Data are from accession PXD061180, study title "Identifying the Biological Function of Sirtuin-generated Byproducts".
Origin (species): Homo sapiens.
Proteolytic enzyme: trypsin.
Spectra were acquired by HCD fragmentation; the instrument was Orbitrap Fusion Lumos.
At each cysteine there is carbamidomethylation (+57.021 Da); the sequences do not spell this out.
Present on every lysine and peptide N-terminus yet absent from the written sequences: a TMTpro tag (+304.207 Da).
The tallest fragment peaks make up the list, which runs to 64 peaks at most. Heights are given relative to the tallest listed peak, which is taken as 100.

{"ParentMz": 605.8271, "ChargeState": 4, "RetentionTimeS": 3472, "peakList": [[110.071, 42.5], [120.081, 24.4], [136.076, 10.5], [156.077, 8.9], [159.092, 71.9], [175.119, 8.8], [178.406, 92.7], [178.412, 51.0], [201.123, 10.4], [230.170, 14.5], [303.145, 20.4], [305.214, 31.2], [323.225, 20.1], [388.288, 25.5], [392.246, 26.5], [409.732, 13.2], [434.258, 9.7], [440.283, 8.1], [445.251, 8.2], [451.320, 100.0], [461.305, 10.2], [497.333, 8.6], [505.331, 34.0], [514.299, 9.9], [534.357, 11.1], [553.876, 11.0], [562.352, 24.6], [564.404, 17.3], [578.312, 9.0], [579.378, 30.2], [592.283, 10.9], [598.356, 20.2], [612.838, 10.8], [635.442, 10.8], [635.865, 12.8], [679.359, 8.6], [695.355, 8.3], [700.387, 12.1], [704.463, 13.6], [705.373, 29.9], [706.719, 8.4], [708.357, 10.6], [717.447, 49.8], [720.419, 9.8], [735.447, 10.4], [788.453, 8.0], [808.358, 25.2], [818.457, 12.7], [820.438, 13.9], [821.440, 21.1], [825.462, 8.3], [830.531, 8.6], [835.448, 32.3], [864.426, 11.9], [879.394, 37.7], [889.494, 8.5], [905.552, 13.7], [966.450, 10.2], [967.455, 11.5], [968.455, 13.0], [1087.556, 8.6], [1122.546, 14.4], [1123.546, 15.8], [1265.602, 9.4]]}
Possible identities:
1) SLTNDWEDHLAVKHF (99%)
Modifications: only the fixed ones; Chemical formula: C98[13C]14H168N24[15N]4O31; Precursor mass error: +0.5 ppm; Share of listed intensity explained: 28%; Bonds covered: 10 of 14; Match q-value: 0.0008; Observed mass: 2419.279 Da; Stretches of unproven order: T3-N4, H9-L10, A11-V12, H14-F15
Identified fragments:
110.071  imm H
120.081  imm F
159.092  imm W
303.145  y2
305.214  cleaved tag
392.246  b1
505.331  b2
635.865  y8^2
700.387  y9^2
706.719  b13^3
720.419  b4
735.447  y3
835.448  b5
905.552  y5
1265.602  b8